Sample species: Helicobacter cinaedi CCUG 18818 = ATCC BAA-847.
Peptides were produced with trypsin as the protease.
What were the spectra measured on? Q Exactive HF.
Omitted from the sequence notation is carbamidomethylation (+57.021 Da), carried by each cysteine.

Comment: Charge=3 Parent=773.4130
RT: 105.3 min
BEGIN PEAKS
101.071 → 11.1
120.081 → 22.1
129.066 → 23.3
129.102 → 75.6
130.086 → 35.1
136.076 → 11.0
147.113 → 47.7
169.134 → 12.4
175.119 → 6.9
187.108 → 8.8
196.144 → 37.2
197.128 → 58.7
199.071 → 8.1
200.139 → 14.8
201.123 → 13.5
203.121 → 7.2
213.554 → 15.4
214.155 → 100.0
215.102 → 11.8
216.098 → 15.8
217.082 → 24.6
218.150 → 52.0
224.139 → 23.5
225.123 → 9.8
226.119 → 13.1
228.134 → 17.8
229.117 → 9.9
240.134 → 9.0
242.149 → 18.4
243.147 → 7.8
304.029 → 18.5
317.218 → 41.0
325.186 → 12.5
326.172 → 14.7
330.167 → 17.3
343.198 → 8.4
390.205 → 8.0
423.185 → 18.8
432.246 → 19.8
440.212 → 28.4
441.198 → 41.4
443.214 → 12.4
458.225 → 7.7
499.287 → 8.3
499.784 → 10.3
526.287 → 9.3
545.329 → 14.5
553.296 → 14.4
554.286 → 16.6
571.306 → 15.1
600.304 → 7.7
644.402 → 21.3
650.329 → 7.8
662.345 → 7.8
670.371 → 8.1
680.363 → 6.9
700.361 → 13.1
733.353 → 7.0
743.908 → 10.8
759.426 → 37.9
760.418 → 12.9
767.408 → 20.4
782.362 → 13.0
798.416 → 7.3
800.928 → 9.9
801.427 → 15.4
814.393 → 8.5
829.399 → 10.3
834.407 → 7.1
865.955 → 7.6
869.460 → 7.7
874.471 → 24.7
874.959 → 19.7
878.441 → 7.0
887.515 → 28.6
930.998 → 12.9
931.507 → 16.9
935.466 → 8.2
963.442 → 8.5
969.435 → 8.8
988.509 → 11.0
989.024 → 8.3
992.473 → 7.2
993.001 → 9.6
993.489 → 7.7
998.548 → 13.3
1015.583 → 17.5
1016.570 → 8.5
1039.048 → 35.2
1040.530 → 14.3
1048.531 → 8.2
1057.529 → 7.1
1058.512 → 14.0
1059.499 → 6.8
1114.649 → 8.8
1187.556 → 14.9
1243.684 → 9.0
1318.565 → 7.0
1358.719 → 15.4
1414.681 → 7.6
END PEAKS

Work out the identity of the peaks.
147.113,y1+
218.150,y2+
317.218,y3+
432.246,y4+
545.329,y5+
644.402,y6+
759.426,y7+
887.515,y8+
1015.583,y9+
1114.649,y10+
1243.684,y11+
1358.719,y12+
743.908,y13++
800.928,y14++
874.471,y15++
930.998,y16++
988.509,y17++
1039.048,y18++
242.149,b2+
343.198,b3+
458.225,b4+
571.306,b5+
129.102,y1-H2O+
130.086,y1-NH3+
200.139,y2-H2O+
201.123,y2-NH3+
998.548,y9-NH3+
499.287,y9-H2O++
499.784,y9-NH3++
865.955,y15-NH3++
224.139,b2-H2O+
225.123,b2-NH3+
325.186,b3-H2O+
326.172,b3-NH3+
440.212,b4-H2O+
441.198,b4-NH3+
553.296,b5-H2O+
554.286,b5-NH3+
700.361,b6-H2O+
1057.529,b9-H2O+
1058.512,b9-NH3+
1187.556,b10-NH3+
1414.681,b12-NH3+
829.399,b14-NH3++
878.441,b15-H2O++
993.001,b17-NH3++
101.071,a1+
214.155,a2+
767.408,prec-H2O+++
187.108,internal DV-CO
199.071,internal TD-H2O
215.102,internal DV
217.082,internal TD
228.134,internal VQ
229.117,internal DL
243.147,internal NK
330.167,internal ITD
443.214,internal DVLD
120.081,immonium F
801.427,y14++ isotope
931.507,y16++ isotope

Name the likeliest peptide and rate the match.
{"QITDLFNKDEVQKDVLDVAK": 0.99}